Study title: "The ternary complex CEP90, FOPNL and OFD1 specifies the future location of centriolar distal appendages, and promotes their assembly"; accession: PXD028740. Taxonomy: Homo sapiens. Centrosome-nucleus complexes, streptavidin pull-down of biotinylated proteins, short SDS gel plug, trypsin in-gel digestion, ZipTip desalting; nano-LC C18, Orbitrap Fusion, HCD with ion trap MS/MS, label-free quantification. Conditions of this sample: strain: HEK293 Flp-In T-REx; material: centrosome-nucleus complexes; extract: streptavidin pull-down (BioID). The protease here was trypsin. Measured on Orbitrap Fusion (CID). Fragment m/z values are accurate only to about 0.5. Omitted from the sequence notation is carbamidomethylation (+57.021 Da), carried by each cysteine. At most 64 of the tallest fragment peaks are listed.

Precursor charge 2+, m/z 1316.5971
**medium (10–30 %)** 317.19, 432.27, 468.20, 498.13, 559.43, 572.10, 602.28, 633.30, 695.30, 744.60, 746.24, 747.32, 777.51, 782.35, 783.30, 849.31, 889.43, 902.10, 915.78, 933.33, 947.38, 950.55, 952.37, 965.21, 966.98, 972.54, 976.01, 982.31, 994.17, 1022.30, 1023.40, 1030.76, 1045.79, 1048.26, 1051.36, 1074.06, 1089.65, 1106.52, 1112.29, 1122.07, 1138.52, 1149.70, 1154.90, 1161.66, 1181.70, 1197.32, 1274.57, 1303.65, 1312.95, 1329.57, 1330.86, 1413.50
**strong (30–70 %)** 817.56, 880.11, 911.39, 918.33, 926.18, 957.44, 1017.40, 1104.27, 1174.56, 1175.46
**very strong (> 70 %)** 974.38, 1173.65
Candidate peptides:
#1 ADSTEELAEVEEGVGVVGEDNDAAAR - highly likely
Monoisotopic mass: 2631.1784 Da
Error: +0.5 ppm
Share of listed intensity explained: 20%
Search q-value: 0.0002
Protein: M-phase phosphoprotein 8 (MPHOSPH8, Q99549)
Species: Homo sapiens
Precursor neutral mass: 2631.180 Da
Cleavage: one end was not made by the enzyme
Order not fixed by the main ion series: A1-E6, E9-E12, G13-V14, G15-V16, G18-A23, A24-R26
Assignments: 317.19: y(3) | 633.30: b(6) | 746.24: b(7) | 817.56: b(8) | 918.33: y(9) | 1017.40: y(10) | 1173.65: y(12) | 1303.65: b(12) | 1329.57: y(14)